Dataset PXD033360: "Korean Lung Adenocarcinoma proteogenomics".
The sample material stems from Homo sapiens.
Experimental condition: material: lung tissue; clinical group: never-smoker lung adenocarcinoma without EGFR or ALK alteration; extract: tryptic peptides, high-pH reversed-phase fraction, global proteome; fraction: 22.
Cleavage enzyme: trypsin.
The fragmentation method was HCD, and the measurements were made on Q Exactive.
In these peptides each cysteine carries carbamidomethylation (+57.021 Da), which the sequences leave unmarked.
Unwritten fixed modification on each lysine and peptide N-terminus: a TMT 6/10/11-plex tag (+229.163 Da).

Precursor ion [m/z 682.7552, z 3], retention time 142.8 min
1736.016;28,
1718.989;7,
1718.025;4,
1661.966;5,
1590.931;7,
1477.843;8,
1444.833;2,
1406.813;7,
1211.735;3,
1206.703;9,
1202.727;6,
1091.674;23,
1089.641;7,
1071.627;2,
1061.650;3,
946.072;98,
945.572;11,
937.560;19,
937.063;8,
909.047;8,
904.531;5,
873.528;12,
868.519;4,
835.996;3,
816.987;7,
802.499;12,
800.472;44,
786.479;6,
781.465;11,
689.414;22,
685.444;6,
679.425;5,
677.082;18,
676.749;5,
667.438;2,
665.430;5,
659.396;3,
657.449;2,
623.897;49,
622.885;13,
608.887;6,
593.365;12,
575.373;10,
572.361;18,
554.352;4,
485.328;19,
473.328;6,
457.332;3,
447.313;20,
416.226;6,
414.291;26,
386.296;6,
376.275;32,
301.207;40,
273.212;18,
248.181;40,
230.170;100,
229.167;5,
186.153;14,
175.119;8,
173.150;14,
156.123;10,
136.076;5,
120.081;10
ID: ALASIDSKLNQAK
Reliability: confident, 99%
Modifications: only the fixed ones
Precursor mass error: -0.8 ppm
Explained intensity: 54%
Bonds covered: 11 of 12
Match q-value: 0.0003
Protein: Vinculin (VCL, P18206)
Location: 269-281
Taxon: Homo sapiens
Labelled peaks: 376.275: y1; 447.313: y2; 575.373: y3; 689.414: y4; 802.499: y5; 623.897: y7^2; 781.465: y10^2; 816.987: y11^2; 873.528: y12^2; 301.207: b1; 414.291: b2; 485.328: b3; 572.361: b4; 685.444: b5; 800.472: b6; 622.885: b8^2; 679.425: b9^2; 835.996: b12^2; 554.352: b4-18; 667.438: b5-18; 273.212: a1; 386.296: a2; 457.332: a3; 657.449: a5; 676.749: precursor-18^3; 677.082: precursor-17^3; 230.170: intact tag